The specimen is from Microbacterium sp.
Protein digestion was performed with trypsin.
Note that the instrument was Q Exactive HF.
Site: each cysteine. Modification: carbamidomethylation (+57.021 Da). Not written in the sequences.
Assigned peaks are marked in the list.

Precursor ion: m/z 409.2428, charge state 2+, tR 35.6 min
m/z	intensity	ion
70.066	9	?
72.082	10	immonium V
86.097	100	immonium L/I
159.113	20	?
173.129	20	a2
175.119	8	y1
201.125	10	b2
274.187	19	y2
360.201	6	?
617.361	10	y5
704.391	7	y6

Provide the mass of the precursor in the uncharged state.
Computed: 816.471 Da. Method: (m/z − 1.00728) × 2.

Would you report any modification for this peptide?
No, none to report.

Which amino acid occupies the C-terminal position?
It is arginine (R).

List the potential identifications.
LSLTEVR - 98%

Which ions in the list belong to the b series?
b2.

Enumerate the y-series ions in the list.
y1, y2, y5 and y6.

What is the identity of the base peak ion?
Peak at m/z 86.097, assigned immonium L/I: the immonium ion of leucine or isoleucine.